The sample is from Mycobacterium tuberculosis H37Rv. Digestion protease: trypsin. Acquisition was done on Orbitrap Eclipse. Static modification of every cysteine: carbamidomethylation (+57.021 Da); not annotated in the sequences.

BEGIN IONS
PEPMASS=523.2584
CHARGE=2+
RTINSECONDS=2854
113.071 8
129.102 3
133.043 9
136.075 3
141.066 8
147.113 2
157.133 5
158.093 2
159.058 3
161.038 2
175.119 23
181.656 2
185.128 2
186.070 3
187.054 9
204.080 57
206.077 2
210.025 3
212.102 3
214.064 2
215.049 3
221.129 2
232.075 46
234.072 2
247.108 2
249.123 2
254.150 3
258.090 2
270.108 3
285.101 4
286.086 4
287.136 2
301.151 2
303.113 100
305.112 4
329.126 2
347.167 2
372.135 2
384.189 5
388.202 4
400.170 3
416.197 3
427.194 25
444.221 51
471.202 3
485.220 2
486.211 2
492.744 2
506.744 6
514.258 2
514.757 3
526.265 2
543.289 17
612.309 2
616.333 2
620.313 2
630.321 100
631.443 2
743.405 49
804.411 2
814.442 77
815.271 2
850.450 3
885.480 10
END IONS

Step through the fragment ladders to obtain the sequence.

The precursor ion at m/z 523.2584 carries charge 2+, so its neutral mass is 1044.502 Da.

Reading from the C-terminal end, the y series starts at water plus a proton (19.018):
y1 175.119: +156.101 = R
y3 347.167: +172.048 = possibly D + G (order not shown)
y4 444.221: +97.054 = P
y5 543.289: +99.068 = V
y6 630.321: +87.032 = S
y7 743.405: +113.084 = L/I
y8 814.442: +71.037 = A
y9 885.480: +71.038 = A
Beyond the last y ion, up to the whole peptide (MH+): 160.03 = C(+57.02)

b series, N-terminal end first, starting from the mass of a proton (1.007):
b2 232.075: +231.068 = possibly A + C(+57.02) (order not shown)
b3 303.113: +71.038 = A
b4 416.197: +113.084 = L/I

These steps get as far as CAALSVP[172.048]R, leaving the gaps open. Any L could be I.

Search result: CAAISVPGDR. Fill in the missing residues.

Gap 172.048 -> GD (172.048)
Calculated mass 1044.502 Da; observed 1044.502 Da.

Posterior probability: 0.99
Marked peaks: 133.04 = a1+; 157.13 = int AI-CO; 158.09 = y1-NH3+; 175.12 = y1+; 185.13 = int AI; 204.08 = a2+; 214.06 = b2-H2O+; 232.08 = b2+; 254.15 = int VPG; 270.11 = int PGD; 285.10 = b3-H2O+; 303.11 = b3+; 347.17 = y3+; 388.20 = a4+; 416.20 = b4+; 427.19 = y4-NH3+; 444.22 = y4+; 485.22 = b5-H2O+; 514.26 = precursor-H2O++; 514.76 = precursor-H2O++ isotope; 526.27 = y5-NH3+; 543.29 = y5+; 612.31 = y6-H2O+; 630.32 = y6+; 743.41 = y7+; 814.44 = y8+; 885.48 = y9+